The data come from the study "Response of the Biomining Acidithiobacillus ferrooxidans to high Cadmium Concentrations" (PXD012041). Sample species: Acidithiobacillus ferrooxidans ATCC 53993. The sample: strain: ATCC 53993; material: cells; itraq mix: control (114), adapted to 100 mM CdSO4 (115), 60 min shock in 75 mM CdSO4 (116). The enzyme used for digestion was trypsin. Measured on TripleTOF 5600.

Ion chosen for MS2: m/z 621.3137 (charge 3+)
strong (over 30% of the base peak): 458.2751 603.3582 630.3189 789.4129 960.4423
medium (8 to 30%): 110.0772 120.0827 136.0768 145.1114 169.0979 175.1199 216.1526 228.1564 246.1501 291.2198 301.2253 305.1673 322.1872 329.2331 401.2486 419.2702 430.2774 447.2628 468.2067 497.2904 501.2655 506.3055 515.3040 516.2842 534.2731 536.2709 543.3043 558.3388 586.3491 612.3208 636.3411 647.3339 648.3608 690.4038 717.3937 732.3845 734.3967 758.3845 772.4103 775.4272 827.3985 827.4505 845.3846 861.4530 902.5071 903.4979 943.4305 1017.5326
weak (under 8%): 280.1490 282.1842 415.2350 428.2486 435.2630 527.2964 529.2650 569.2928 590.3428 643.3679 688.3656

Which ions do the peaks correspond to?
175.1199: y1, 322.1872: y2, 435.2630: y3, 506.3055: y4, 603.3582: y5, 789.4129: y7, 902.5071: y8, 1017.5326: y9, 329.2331: b2, 458.2751: b3, 515.3040: b4, 630.3189: b5, 758.3845: b6, 960.4423: b8, 772.4103: y7-NH3, 497.2904: b4-H2O, 612.3208: b5-H2O, 827.3985: b7-H2O, 943.4305: b8-NH3, 430.2774: a3, 169.0979: internal PA, 120.0827: immonium F

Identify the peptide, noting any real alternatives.
[iTRAQ4plex]-ALEGDQSDIGEPAIFR (confident, 99%)

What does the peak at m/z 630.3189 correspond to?
The annotation at m/z 630.3189 is b5, which stands for the first 5 residues (ALEGD), charge 1+.

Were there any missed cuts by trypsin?
Count: 0.

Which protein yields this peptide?
Elongation factor Tu (tuf-2, B7J452), residues 178 to 193.